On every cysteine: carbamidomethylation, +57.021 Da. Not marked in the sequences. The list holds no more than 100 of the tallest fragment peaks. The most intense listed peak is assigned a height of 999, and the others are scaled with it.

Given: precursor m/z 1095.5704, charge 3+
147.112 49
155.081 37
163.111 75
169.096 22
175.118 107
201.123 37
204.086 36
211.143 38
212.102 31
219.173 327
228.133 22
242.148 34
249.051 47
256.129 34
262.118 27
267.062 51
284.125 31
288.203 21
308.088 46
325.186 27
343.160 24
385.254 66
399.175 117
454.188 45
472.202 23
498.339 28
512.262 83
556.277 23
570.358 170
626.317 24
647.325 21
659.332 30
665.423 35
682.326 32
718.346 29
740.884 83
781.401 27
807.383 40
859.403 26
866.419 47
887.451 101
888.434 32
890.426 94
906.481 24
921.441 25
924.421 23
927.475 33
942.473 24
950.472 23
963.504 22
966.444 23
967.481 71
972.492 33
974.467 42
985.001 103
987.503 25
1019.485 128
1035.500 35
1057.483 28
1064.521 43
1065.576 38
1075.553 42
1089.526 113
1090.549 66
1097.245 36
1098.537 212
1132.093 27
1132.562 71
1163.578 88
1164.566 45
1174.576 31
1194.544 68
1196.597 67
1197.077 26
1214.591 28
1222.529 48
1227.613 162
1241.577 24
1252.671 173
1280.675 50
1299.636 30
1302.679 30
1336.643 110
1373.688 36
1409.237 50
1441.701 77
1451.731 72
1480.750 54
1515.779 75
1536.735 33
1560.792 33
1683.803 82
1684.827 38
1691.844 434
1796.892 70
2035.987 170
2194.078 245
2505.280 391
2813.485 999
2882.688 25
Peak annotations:
| m/z | ion |
|---|---|
| 175.12 | y1 +R |
| 288.20 | y2 +L |
| 385.25 | y3 +P |
| 498.34 | y4 +L |
| 1090.55 | y8 |
| 1227.61 | y9 +H |
| 1480.75 | y12 +PGV |
| 740.88 | y12^2 |
| 1691.84 | y14 +PN |
| 2035.99 | y17 +SQE |
| 2813.49 | y24 |
| 155.08 | b2 +GP |
| 256.13 | b3 +T |
| 343.16 | b4 +S |
| 472.20 | b5 +E |
| 781.40 | b8 +PLV |
| 454.19 | b5-H2O |
| 1441.70 | b26-H2O^2 |
| 228.13 | a3 |
| 665.42 | PLVIEL internal |
Top hit: GPTSEPLVIELISQEPNPGVHYEYHLPLR - very strong, 99%
Modified residues: none
Chemical formula: C150H230N38O45
Mass error: +0.5 ppm
Matched intensity: 34%
Cleavages seen: 14 of 28
Protein: Papilin (PAPLN, O95428)
Taxon: Homo sapiens
Stretches of unproven order: G1-P2, P6-V8, I9-I12, S13-E15, P16-N17, P18-V20, Y22-H25

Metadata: The sample was prepared from Homo sapiens. Recorded for this sample: material: kidney glomeruli (laser-microdissected, FFPE biopsy); clinical group: primary focal segmental glomerulosclerosis. Protease: trypsin. For these measurements the instrument was Q Exactive.